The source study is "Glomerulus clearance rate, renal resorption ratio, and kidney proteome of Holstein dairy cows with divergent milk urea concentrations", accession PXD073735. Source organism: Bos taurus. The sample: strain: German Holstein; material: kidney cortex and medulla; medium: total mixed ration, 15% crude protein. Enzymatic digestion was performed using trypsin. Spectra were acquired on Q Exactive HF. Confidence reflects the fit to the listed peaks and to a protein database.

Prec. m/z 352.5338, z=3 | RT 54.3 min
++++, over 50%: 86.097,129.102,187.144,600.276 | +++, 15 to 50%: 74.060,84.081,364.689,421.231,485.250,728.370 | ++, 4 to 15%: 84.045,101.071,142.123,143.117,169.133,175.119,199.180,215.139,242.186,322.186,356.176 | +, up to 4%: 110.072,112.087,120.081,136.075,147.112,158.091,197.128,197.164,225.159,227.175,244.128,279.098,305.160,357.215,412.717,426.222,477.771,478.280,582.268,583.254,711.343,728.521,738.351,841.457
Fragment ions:
74.060 → a1
84.081 → imm. K-NH3
86.097 → imm. L/I
112.087 → imm. R-NH3
120.081 → imm. F
136.075 → imm. Y
158.091 → y1-NH3
175.119 → y1
187.144 → a2
197.128 → b2-H2O
199.180 → internal II-CO
215.139 → b2
227.175 → internal II
242.186 → internal IK
244.128 → internal KD
279.098 → internal DY
305.160 → y2-NH3
322.186 → y2
356.176 → y5-NH3^2
357.215 → internal IKD
364.689 → y5^2
412.717 → y6-NH3^2
421.231 → y6^2
477.771 → y7^2
485.250 → y3
582.268 → y4-H2O
583.254 → y4-NH3
600.276 → y4
711.343 → y5-NH3
728.370 → y5
841.457 → y6
Match: TIIKDYFR
How sure: 99%
Close rivals: none found
Modified residues: none; Theoretical neutral mass: 1054.5811 Da; Error: -1.5 ppm; Share of listed intensity explained: 77%; Backbone bonds with an ion: 7 of 7; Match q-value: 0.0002; Observed mass: 1054.580 Da; Order taken from the database: none